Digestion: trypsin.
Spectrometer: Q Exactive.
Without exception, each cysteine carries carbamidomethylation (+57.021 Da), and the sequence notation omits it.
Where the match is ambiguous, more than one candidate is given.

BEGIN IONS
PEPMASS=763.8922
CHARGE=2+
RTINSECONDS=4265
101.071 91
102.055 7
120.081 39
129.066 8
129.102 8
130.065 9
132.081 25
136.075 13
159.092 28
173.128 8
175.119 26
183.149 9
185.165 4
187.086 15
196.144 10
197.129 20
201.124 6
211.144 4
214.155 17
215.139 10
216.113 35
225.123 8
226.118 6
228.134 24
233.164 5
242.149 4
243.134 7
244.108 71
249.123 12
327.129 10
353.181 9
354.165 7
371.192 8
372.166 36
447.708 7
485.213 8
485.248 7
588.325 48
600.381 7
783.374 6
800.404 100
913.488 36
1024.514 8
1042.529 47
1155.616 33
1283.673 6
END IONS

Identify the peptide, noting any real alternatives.
- GWQIEIPDNWLR 0.99

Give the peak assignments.
imm(Q) at 101.071; imm(E) at 102.055; imm(W) at 159.092; y1 at 175.119; IP-CO internal at 183.149; IP internal at 211.144; QI-CO internal at 214.155; IE-CO internal at 215.139; a2 at 216.113; IE-H2O internal at 225.123; QI internal at 242.149; IE internal at 243.134; b2 at 244.108; PDN internal at 327.129; QIE-H2O internal at 353.181; QIE internal at 371.192; b3 at 372.166; b4 at 485.248; y4 at 588.325; y6-NH3 at 783.374; y6 at 800.404; y7 at 913.488; y8-H2O at 1024.514; y8 at 1042.529; y9 at 1155.616; y10 at 1283.673

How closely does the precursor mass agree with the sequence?
Error in ppm: +1.4 (calculated m/z 763.8912).